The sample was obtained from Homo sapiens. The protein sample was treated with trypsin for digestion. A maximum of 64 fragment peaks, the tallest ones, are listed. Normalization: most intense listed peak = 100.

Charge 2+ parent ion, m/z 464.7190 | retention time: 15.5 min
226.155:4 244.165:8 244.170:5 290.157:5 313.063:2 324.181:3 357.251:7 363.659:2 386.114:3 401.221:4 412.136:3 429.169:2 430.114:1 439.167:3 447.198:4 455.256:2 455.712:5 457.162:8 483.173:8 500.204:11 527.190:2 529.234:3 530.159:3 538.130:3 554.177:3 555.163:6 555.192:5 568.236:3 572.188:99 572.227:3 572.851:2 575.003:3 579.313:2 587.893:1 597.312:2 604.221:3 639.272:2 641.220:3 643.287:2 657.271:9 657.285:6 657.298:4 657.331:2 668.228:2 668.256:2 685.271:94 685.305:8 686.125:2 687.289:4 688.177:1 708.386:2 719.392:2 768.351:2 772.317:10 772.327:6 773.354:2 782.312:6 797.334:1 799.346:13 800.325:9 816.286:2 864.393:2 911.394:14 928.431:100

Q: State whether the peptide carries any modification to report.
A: Yes, list phosphorylation on Y3.

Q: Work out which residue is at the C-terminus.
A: Lysine (K).

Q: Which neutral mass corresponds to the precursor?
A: A neutral mass of 927.423 Da follows from (m/z − 1.00728) × 2.

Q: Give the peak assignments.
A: 244.165 = y_2, 357.251 = y_3, 772.327 = y_6, 457.162 = b_3, 572.188 = b_4, 685.271 = b_5, 782.312 = b_6, 226.155 = y_2-H2O, 455.256 = y_4-NH3, 554.177 = b_4-H2O, 555.163 = b_4-NH3, 429.169 = a_3, 455.712 = precursor-H2O++, 928.431 = precursor

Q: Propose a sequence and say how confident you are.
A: RGY[+79.9663]DLPK, 0.99

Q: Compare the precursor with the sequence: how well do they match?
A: The m/z should be 464.7180 in theory, so the error is +2.1 ppm.

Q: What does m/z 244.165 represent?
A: Assignment for m/z 244.165: y_2, i.e. the last 2 residues (PK), charge 1+.